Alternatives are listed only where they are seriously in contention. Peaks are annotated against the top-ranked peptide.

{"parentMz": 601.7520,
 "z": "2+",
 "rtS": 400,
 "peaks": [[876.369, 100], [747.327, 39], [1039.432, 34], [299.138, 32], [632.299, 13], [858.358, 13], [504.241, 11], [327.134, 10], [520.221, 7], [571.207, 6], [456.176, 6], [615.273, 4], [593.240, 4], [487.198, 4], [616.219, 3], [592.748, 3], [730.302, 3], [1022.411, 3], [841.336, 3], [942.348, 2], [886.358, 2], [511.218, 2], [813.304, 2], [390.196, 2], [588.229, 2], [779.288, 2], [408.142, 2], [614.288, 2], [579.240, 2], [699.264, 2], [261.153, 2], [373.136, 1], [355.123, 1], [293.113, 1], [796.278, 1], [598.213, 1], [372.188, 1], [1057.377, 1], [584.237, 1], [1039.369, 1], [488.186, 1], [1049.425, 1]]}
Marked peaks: 261.153 y2, 390.196 y3, 504.241 y4, 632.299 y5, 747.327 y6, 876.369 y7, 1039.432 y8, 520.221 y8^2, 327.134 b2, 456.176 b3, 571.207 b4, 699.264 b5, 813.304 b6, 942.348 b7, 372.188 y3-18, 614.288 y5-18, 615.273 y5-17, 730.302 y6-17, 858.358 y7-18, 1022.411 y8-17, 511.218 y8-18^2, 796.278 b6-17, 1039.369 b8-17, 299.138 a2, 592.748 precursor-18^2, 593.240 precursor-17^2, 293.113 YE internal, 355.123 EDQ-18 internal, 373.136 EDQ internal, 408.142 YED internal
Putative peptide: YYEDQNENK
Chance of being right: 99%
PTMs: none | Elemental formula: C51H71N13O21 | Theoretical neutral mass: 1201.4887 Da | Precursor error: +0.6 ppm | Bond coverage: 7 of 8 | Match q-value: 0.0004 | From protein: 1,3-beta-glucanosyltransferase (DAPK24_008890, A0AAV5R0Y8) | Position in protein: 433-441 | Organism: Pichia kluyveri | Measured neutral mass: 1201.489 Da

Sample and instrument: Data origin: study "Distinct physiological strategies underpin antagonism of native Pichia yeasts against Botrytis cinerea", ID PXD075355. Organisms in this study: Pichia kudriavzevii and Pichia kluyveri. Tryptic peptides (200 ng) separated on nanoElute C18 column with 20-min gradient; timsTOF Pro 2, DDA-PASEF, m/z 100–1700, label-free; identification with PEAKS. Experimental condition: material: cells from culture; treatment: mono-culture. The peptides result from digestion with trypsin. These spectra were measured on timsTOF Pro.